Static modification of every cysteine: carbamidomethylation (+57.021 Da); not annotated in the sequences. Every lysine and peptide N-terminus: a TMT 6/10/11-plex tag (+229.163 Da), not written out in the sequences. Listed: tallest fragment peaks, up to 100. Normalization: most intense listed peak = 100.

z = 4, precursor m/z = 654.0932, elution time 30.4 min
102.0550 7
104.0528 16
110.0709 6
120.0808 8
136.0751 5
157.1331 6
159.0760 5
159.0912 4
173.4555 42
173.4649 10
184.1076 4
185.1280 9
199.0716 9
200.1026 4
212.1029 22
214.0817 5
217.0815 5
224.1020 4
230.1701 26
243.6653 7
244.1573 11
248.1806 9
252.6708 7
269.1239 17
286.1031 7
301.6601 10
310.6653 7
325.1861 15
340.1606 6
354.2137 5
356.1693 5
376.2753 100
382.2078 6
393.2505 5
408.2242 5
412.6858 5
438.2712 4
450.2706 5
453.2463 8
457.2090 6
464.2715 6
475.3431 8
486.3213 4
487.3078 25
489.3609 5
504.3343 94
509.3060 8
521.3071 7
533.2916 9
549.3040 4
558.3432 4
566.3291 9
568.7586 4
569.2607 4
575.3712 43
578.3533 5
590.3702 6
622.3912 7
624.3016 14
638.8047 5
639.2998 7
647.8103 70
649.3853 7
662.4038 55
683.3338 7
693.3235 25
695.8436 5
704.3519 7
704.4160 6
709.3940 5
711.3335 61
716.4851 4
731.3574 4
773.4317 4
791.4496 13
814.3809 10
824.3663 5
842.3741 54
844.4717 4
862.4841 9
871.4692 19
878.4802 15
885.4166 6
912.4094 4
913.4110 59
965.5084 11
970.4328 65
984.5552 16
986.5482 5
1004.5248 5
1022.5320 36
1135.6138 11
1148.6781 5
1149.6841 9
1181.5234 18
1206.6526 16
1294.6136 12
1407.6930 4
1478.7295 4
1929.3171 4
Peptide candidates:
1. SFCSMAGPNLIAIGSSESAQK	near certain
Molecular formula: C106[13C]8H187N27[15N]2O36S2; Explained intensity: 70%; Bond coverage: 18 of 20; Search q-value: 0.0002; Protein match: N(G),N(G)-dimethylarginine dimethylaminohydrolase 1 (DDAH1, O94760); Protein positions: 176-196; Protein's organism: Homo sapiens; Measured neutral mass: 2612.344 Da; Order not shown by the fragments: S1-F2, P8-N9
Peak annotations: y1+ at 376.2753, y2+ at 504.3343, y2++ at 252.6708, y3+ at 575.3712, y4+ at 662.4038, y5+ at 791.4496, y6+ at 878.4802, y7+ at 965.5084, y8+ at 1022.5320, y9+ at 1135.6138, y10+ at 1206.6526, b2+ at 464.2715, b3+ at 624.3016, b4+ at 711.3335, b5+ at 842.3741, b6+ at 913.4110, b7+ at 970.4328, b9+ at 1181.5234, b10+ at 1294.6136, b11+ at 1407.6930, b12+ at 1478.7295, y2-H2O+ at 486.3213, y2-NH3+ at 487.3078, y2-NH3++ at 244.1573, y3-NH3+ at 558.3432, y5-H2O+ at 773.4317, y8-H2O+ at 1004.5248, b4-H2O+ at 693.3235, b5-H2O+ at 824.3663, a4+ at 683.3338, a5+ at 814.3809, a6+ at 885.4166, int. IA-CO at 157.1331, int. SA at 159.0760, int. PN-CO at 184.1076, int. IA at 185.1280, int. SE-H2O at 199.0716, int. AQ at 200.1026, int. PN at 212.1029, int. SE at 217.0815, int. GPN at 269.1239, int. PNL at 325.1861, int. AGPN at 340.1606, int. GPNL at 382.2078, int. PNLI at 438.2712, int. PNLIA at 509.3060, int. PNLIAI at 622.3912, imm. E at 102.0550, imm. M at 104.0528, imm. F at 120.0808, tag ion at 230.1701

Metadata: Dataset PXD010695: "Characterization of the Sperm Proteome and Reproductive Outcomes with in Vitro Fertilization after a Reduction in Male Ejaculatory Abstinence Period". The specimen is from Homo sapiens. Conditions of this sample: material: sperm from semen; clinical group: normal. Proteins were cut into peptides with trypsin. The mass spectrometer used was Orbitrap Fusion, with HCD as the fragmentation method.